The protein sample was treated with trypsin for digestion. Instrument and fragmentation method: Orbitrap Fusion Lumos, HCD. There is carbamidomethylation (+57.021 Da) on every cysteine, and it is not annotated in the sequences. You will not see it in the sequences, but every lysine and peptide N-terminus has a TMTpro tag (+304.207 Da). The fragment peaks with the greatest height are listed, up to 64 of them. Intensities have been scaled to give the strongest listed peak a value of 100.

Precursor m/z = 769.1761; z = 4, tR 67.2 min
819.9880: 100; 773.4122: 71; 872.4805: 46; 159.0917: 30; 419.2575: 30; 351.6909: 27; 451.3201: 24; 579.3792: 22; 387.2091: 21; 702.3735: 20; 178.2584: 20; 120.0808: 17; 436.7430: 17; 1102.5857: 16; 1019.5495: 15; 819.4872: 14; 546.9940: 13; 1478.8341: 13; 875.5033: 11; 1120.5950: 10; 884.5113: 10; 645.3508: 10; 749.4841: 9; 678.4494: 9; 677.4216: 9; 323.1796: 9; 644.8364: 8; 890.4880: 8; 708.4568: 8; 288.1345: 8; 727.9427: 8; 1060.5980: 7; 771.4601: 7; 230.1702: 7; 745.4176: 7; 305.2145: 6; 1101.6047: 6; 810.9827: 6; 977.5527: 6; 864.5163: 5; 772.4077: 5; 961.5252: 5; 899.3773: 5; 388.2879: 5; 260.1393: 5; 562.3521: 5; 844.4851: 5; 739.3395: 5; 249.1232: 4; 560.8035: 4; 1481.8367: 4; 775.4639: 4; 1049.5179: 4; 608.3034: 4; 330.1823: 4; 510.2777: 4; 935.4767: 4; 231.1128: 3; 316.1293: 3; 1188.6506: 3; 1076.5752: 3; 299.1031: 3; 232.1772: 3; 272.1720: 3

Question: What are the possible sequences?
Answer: NPEGAVFTWEPSTGKDAVQK
Certainty: 0.99
Runners-up: none close

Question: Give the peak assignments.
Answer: [(120.08, "Imm-F"), (159.09, "Imm-W"), (231.11, "int. FT-H2O"), (249.12, "int. FT"), (260.14, "int. TW-CO"), (288.13, "int. TW"), (305.21, "whole tag"), (316.13, "int. WE"), (419.26, "b1"), (451.32, "y1"), (546.99, "y10 3+"), (562.35, "y2-NH3"), (579.38, "y2"), (645.35, "b3"), (677.42, "y7 2+"), (678.45, "y3"), (702.37, "b4"), (727.94, "y8 2+"), (745.42, "a5"), (749.48, "y4"), (771.46, "y9 2+"), (773.41, "b5"), (775.46, "int. PSTGK"), (810.98, "y10-H2O 2+"), (819.99, "y10 2+"), (844.49, "a6"), (864.52, "y5"), (872.48, "b6"), (875.50, "y11-H2O 2+"), (884.51, "y11 2+"), (890.49, "int. PSTGKD"), (977.55, "y12 2+"), (1019.55, "b7"), (1101.60, "y14 2+"), (1102.59, "b8-H2O"), (1120.60, "b8")]

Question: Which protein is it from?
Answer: Ig alpha chain C region (P01878), residues 145 to 164; number of other genes with the same peptide: 4.

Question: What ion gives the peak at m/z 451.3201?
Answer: m/z 451.3201, ion y1, the last residue (K), charge 1+.